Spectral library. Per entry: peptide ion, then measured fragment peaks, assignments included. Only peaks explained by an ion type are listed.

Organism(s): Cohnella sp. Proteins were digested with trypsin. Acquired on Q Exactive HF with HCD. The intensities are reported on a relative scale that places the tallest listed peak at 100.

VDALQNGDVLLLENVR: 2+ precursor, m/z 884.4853
```text
101.071 / 10.3 Imm-Q,
157.134 / 10.3 internal AL-CO,
175.119 / 14.1 y1+,
185.129 / 9.8 internal AL,
187.072 / 4.8 internal DA,
215.102 / 24.1 b2+,
242.150 / 11.7 internal LQ,
243.109 / 6.8 internal QN,
258.145 / 4.0 a3+,
274.188 / 4.8 y2+,
286.140 / 100.0 b3+,
300.157 / 9.7 internal DAL,
313.188 / 6.2 internal ALQ,
371.231 / 19.4 a4+,
388.231 / 16.6 y3+,
399.224 / 18.1 b4+,
415.158 / 5.2 internal QNGD,
428.215 / 8.4 internal DALQ,
517.273 / 36.2 y4+,
527.282 / 13.0 b5+,
624.303 / 5.6 b6-NH3+,
630.358 / 48.1 y5+,
641.329 / 3.7 b6+,
676.371 / 14.9 y12-H2O++,
685.374 / 4.4 y12++,
743.441 / 45.7 y6+,
796.348 / 6.7 b8-NH3+,
813.381 / 6.8 b8+,
856.525 / 48.2 y7+,
875.972 / 3.3 precursor-NH3++,
895.416 / 5.1 b9-NH3+,
955.594 / 30.3 y8+,
1070.617 / 13.9 y9+,
1127.643 / 45.8 y10+,
1224.651 / 7.0 y11-NH3+,
1241.688 / 72.3 y11+,
1351.723 / 5.3 y12-H2O+,
1352.718 / 20.6 y12-NH3+,
1369.748 / 35.4 y12+
```
Estimated probability: 0.99

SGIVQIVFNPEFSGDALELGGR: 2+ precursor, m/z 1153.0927
```text
175.119 / 15.1 y1+,
228.135 / 8.3 internal VQ,
258.145 / 29.6 b3+,
289.160 / 11.2 y3+,
357.212 / 15.2 b4+,
402.247 / 11.5 y4+,
485.273 / 32.9 b5+,
598.356 / 27.0 b6+,
697.425 / 16.6 b7+,
715.417 / 11.0 y7+,
887.463 / 10.0 y9+,
974.483 / 16.0 y10+,
1121.559 / 14.5 y11+,
1347.657 / 100.0 y13+,
1461.696 / 36.1 y14+,
1608.774 / 44.9 y15+
```
Estimated probability: 0.90

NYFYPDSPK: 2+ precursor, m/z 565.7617
```text
120.081 / 45.9 Imm-F,
129.103 / 65.7 y1-H2O+,
130.086 / 12.8 y1-NH3+,
136.076 / 60.5 Imm-Y,
147.113 / 16.3 y1+,
244.166 / 19.4 y2+,
250.119 / 100.0 a2+,
260.105 / 6.1 b2-H2O+,
278.114 / 22.2 b2+,
283.143 / 8.6 internal YF-CO,
300.120 / 8.1 internal PDS,
311.138 / 8.1 internal YF,
331.198 / 16.4 y3+,
425.182 / 19.3 b3+,
446.223 / 4.6 y4+,
525.266 / 9.6 y5-H2O+,
543.279 / 62.4 y5+,
688.333 / 5.0 y6-H2O+,
706.342 / 38.0 y6+,
853.410 / 59.7 y7+
```
Estimated probability: 0.99

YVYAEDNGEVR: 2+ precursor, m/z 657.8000
```text
136.076 / 91.7 Imm-Y,
175.120 / 13.3 y1+,
207.113 / 13.2 internal YA-CO,
230.077 / 3.9 internal DN,
235.107 / 13.8 internal YA,
235.145 / 100.0 a2+,
263.140 / 47.2 b2+,
274.187 / 14.5 y2+,
426.203 / 9.1 b3+,
460.251 / 6.0 y4+,
574.294 / 16.4 y5+,
689.321 / 19.2 y6+,
818.366 / 33.5 y7+,
889.401 / 44.4 y8+,
1052.465 / 83.4 y9+
```
Estimated probability: 0.90